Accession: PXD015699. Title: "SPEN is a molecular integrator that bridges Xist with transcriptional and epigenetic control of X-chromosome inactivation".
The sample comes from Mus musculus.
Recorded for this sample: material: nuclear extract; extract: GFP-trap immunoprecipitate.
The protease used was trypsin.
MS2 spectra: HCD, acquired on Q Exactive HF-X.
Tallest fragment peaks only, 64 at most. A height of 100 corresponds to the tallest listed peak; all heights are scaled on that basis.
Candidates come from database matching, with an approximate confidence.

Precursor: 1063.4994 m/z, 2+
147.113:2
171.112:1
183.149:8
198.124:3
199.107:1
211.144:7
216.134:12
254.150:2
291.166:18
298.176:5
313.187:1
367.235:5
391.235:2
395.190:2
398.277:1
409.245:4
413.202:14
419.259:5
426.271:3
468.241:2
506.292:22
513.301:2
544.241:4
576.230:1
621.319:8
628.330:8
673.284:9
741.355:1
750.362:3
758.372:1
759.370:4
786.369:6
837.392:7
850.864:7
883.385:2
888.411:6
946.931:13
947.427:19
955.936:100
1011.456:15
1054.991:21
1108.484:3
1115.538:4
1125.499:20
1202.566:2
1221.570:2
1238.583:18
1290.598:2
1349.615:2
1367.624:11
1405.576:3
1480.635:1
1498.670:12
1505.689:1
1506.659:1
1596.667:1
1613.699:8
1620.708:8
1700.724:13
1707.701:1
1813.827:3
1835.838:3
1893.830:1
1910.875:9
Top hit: SKPLSDMELNSSSEDSKGSK
Confidence in the match: very strong
Modified residues: none
Mass error: -0.1 ppm
Share of listed intensity explained: 92%
Bond coverage: 18 of 19
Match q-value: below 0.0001
Neutral mass: 2124.984 Da
Order not fixed by the main ion series: S1-K2
Fragment ions: 147.11: y1 | 183.15: int(PL-CO) | 198.12: b2-H2O | 199.11: b2-NH3 | 211.14: int(PL) | 216.13: b2 | 291.17: y3 | 298.18: int(PLS) | 313.19: b3 | 398.28: a4 | 409.25: b4-NH3 | 413.20: int(PLSD) | 419.26: y4 | 426.27: b4 | 506.29: y5 | 513.30: b5 | 544.24: int(PLSDM) | 621.32: y6 | 628.33: b6 | 673.28: int(PLSDME) | 741.36: b7-H2O | 750.36: y7 | 759.37: b7 | 837.39: y8 | 850.86: y16^2 | 888.41: b8 | 946.93: b18^2 | 947.43: y18-NH3^2 | 955.94: y18^2 | 1011.46: y10 | 1054.99: parent-NH3^2 | 1115.54: b10 | 1125.50: y11 | 1202.57: b11 | 1238.58: y12 | 1349.62: y13-H2O | 1367.62: y13 | 1498.67: y14 | 1505.69: b14 | 1596.67: y15-NH3 | 1613.70: y15 | 1620.71: b15 | 1700.72: y16 | 1835.84: b17 | 1893.83: y18-NH3 | 1910.88: y18